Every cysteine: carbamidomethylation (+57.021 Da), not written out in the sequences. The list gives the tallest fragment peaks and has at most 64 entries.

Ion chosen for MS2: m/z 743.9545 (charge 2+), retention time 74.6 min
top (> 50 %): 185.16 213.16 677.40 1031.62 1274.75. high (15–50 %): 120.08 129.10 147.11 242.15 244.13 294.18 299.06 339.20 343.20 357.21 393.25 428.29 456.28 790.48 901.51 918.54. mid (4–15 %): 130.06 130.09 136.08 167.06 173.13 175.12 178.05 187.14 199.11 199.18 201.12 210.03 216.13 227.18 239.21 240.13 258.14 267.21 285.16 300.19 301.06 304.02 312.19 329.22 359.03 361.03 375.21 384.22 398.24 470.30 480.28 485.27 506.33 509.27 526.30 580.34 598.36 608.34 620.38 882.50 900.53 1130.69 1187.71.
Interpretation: VISGVLQLGNIVFK
Confidence in the match: 0.99
Lower-ranked matches: none
Explained intensity: 77%
Backbone bonds with an ion: 12 of 13
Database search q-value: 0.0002
Protein: Myosin-9 (MYH9, P35579)
Order not shown by the fragments: V1-I2
Peak identities: 147.11 y1, 294.18 y2, 393.25 y3, 506.33 y4, 620.38 y5, 677.40 y6, 790.48 y7, 918.54 y8, 1031.62 y9, 1130.69 y10, 1187.71 y11, 1274.75 y12, 213.16 b2, 300.19 b3, 357.21 b4, 456.28 b5, 129.10 y1-H2O, 130.09 y1-NH3, 901.51 y8-NH3, 339.20 b4-H2O, 185.16 a2, 329.22 a4, 428.29 a5, 173.13 int(IS-CO), 201.12 int(IS), 240.13 int(ISG-H2O), 242.15 int(LQ), 244.13 int(SGV), 258.14 int(ISG), 285.16 int(LGN), 384.22 int(GNIV), 398.24 int(GVLQ), 120.08 immonium F

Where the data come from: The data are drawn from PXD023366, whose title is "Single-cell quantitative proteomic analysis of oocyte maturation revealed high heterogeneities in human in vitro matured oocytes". organism=Homo sapiens. Single-cell label-free proteomics compared human oocytes at the germinal vesicle (immature) stage with metaphase II oocytes matured in vitro or in vivo, to describe protein changes during maturation and heterogeneity of in vitro matured oocytes. Several oocytes were often taken from the same donor. Conditions of this sample: material: oocyte (single cell); time: metaphase II; treatment: in vitro maturation. Protease: trypsin. The instrument in this experiment was Q Exactive HF; ions were fragmented by HCD.